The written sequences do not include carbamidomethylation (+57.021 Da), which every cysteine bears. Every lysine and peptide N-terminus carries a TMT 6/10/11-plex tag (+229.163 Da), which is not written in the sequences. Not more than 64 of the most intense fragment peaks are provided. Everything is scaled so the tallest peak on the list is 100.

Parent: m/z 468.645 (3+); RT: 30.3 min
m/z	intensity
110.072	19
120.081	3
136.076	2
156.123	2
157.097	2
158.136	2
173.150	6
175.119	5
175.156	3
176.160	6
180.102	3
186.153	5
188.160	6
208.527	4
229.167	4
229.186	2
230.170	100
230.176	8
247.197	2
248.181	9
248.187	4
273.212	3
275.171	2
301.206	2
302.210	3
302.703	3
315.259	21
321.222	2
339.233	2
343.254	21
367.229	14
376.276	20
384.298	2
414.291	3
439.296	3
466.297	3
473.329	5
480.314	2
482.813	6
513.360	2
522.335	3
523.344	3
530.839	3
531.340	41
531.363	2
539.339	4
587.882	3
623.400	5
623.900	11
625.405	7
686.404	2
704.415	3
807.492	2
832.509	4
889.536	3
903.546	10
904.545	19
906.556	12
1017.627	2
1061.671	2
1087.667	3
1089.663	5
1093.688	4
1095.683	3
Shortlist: {"LPSGSKK": 0.95}
Modified residues: only the fixed ones
Elemental formula: C55[13C]12H117N12[15N]3O16
Calculated mass: 1402.9116 Da
Bond coverage: 4 of 6
Protein: Large ribosomal subunit protein uL2 (RPL8, P62917)
Protein positions: 150-156
Measured neutral mass: 1402.913 Da
Order not shown by the fragments: G4-K6
Assignments: {"230.170": "tag ion", "315.259": "a_1", "343.254": "b_1", "376.276": "y_1", "439.296": "y_4^2", "482.813": "y_5^2", "522.335": "y_6-18^2", "531.340": "y_6^2", "686.404": "PSGSK internal", "1061.671": "y_6"}

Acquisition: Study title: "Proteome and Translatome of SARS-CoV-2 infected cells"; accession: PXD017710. In terms of species, the sample is from Homo sapiens. The sample: run type: fraction series; material: cells; fraction: 8. Digestion of the proteins employed trypsin. Peptides were fragmented with HCD and the spectra were recorded on Q Exactive HF.